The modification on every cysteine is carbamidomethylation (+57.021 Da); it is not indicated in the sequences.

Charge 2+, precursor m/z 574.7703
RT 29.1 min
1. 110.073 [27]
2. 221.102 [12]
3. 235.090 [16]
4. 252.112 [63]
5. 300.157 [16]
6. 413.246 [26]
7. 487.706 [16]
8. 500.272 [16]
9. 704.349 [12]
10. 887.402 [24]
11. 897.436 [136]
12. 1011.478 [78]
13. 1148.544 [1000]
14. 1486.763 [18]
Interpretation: HNPYVFEDK
How sure: 90%
Other candidates: none in contention
Theoretical neutral mass: 1147.5298 Da | Mass error: -3.3 ppm | Share of listed intensity explained: 91% | Order not shown by the fragments: P3-E7, D8-K9
Marked peaks:
| m/z | ion |
|---|---|
| 110.073 | imm H |
| 252.112 | b2 |
| 887.402 | b7 |
| 897.436 | y7 |
| 1011.478 | y8 |
| 1148.544 | parent |

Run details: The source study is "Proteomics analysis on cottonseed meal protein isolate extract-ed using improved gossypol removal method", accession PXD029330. organism=Gossypium hirsutum. Digestion protease: trypsin. For these measurements the instrument was TripleTOF 6600.